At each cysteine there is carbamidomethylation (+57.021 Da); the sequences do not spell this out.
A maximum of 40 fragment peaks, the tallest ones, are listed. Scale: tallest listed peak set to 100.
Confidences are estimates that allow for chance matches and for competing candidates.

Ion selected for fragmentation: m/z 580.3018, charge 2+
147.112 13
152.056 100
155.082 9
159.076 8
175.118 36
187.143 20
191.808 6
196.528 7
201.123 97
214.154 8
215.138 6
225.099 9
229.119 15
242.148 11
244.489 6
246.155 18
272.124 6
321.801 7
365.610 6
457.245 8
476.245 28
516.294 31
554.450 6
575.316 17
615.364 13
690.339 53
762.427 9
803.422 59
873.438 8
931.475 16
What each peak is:
175.118  y1
201.123  a2
214.154  int LQ-CO
229.119  b2
242.148  int LQ
246.155  y2
476.245  y4
575.316  y5
690.339  y6
803.422  y7
931.475  y8
Proposed peptides:
- DLQLDVTEAR - almost certain, 99%
Bonds covered: 7 of 9
Organism: Caenorhabditis elegans

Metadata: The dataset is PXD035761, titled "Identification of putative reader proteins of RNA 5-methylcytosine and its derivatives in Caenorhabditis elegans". The sample was prepared from Caenorhabditis elegans. Cleavage enzyme: trypsin. Note that the instrument was Q Exactive. Peaks come from MaxQuant's processed lists, in which most multiply charged fragments are given as 1+.